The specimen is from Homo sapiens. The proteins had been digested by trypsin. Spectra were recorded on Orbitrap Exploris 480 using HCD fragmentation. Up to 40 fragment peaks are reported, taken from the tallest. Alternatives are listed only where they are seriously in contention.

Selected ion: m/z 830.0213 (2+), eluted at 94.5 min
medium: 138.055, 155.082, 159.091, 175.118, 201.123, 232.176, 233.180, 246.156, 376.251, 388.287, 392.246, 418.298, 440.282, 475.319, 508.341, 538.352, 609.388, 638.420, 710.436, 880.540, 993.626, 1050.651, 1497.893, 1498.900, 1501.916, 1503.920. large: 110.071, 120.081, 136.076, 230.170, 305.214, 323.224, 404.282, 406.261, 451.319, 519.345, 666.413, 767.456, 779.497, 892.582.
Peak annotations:
451.32: y1
538.35: y2
609.39: y3
710.44: y4
767.46: y5
880.54: y6
993.63: y7
406.26: b1
519.35: b2
666.41: b3
779.50: b4
892.58: b5
1050.65: b7
638.42: a3
120.08: imm F
305.21: whole tag
Possible identities: {"[TMTpro]-TLFLLGTASK[TMTpro]": "99%"}
Modifications: a TMTpro tag on the N-terminus and a TMTpro tag on K10; Calculated monoisotopic mass: 1658.0264 Da; Mass error: +1.0 ppm; Intensity explained: 52%; Source protein: UDP-GlcNAc:betaGal beta-1,3-N-acetylglucosaminyltransferase 7 (B3GNT7, Q8NFL0); Protein positions: 173-182; Organism: Homo sapiens; Observed mass: 1658.028 Da; Residues whose order the peaks leave open: none